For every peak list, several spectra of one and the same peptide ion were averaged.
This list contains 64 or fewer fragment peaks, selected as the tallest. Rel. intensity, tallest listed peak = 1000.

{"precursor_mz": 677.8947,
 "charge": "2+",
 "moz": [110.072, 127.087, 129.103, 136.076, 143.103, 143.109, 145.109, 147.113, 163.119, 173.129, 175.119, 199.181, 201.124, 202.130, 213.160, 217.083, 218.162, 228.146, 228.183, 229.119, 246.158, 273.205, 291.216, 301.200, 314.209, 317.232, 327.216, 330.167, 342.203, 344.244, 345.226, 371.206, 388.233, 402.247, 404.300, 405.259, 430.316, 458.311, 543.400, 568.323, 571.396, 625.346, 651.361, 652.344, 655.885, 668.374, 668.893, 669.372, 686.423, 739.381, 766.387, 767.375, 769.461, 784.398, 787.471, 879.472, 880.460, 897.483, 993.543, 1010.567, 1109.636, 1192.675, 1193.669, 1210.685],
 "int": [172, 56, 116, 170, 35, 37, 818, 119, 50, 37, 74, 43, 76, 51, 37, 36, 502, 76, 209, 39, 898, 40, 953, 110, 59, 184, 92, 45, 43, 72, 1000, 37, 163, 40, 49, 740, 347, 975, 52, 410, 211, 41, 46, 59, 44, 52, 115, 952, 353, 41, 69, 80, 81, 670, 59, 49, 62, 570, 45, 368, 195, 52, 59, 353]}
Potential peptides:
1. (+144.10)-TVLLDTYNK(+144.10), 0.99
Molecular formula: C56[13C]6H103N13[15N]2O18
Bonds covered: 8 of 8
Stretches of unproven order: none
Assigned peaks: immonium Y 136.076, cleaved tag 145.109, int LD-CO 201.124, int VL 213.160, int DT 217.083, a1 218.162, int LD 229.119, b1 246.158, y1-H2O 273.205, y1 291.216, a2 317.232, b2-H2O 327.216, int LDT 330.167, int LLD 342.203, b2 345.226, y2-NH3 388.233, y2 405.259, a3 430.316, b3 458.311, a4 543.400, y3 568.323, b4 571.396, y4-H2O 651.361, y4-NH3 652.344, p-H2O++ 668.893, y4 669.372, b5 686.423, y5-H2O 766.387, y5-NH3 767.375, b6-H2O 769.461, y5 784.398, b6 787.471, y6-H2O 879.472, y6-NH3 880.460, y6 897.483, y7-NH3 993.543, y7 1010.567, y8 1109.636

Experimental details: Source organism: Plasmodium falciparum. Fragmentation | HCD.